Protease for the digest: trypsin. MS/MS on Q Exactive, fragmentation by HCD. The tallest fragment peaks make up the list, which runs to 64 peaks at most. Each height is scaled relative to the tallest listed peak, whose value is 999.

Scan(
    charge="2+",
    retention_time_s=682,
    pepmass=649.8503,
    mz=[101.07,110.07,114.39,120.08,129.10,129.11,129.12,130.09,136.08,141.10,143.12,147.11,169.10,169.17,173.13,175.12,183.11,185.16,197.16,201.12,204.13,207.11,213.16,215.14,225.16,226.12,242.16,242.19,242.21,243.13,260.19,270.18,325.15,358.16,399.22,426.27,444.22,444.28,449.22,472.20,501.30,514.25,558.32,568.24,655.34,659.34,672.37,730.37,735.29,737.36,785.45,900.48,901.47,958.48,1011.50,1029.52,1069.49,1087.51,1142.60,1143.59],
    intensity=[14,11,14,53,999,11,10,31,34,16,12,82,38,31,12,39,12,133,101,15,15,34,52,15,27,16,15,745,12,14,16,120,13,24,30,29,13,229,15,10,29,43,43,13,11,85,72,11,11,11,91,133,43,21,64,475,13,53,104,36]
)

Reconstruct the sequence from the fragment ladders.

Precursor record: m/z 649.8503 | charge 2+ | neutral mass 1297.686 Da.

y ions: C-terminus first, starting mass water plus a proton (19.018):
y1 147.11: +128.09 = K
y2 260.19: +113.08 = L/I
y4 444.28: +184.09 = a gap consistent with P + S
y5 558.32: +114.04 = N
y6 672.37: +114.05 = N
y7 785.45: +113.08 = L/I
y8 900.48: +115.03 = D
y9 1029.52: +129.04 = E
y10 1142.60: +113.08 = L/I
From the final y ion to the whole peptide (MH+): 156.09 = V with the terminal +57.02

Beginning at a proton (1.007), read the b ions from the N-terminus:
b2 270.18: +269.17 = a gap consistent with L/I + R
b3 399.22: +129.04 = E
b4 514.25: +115.03 = D

Result: [Carbamidomethyl]-VLEDLNN(184.09 Da)LK, incomplete where a mass is shown. L is written for L/I.

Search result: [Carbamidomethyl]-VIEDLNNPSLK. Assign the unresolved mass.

- PS: calculated 184.085, observed 184.09
Total: 1297.688 Da calculated, 1297.686 Da from the precursor.

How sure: high, 85%
Interpreted peaks: 129.10: a1 | 130.09: y1-NH3 | 147.11: y1 | 173.13: int(SL-CO) | 183.11: int(SL-H2O) | 201.12: int(SL) | 215.14: int(IE-CO) | 242.19: a2 | 243.13: int(IE) | 260.19: y2 | 270.18: b2 | 358.16: int(IED) | 399.22: b3 | 426.27: y4-H2O | 444.28: y4 | 472.20: int(EDLN) | 514.25: b4 | 558.32: y5 | 655.34: y6-NH3 | 672.37: y6 | 785.45: y7 | 900.48: y8 | 1011.50: y9-H2O | 1029.52: y9 | 1142.60: y10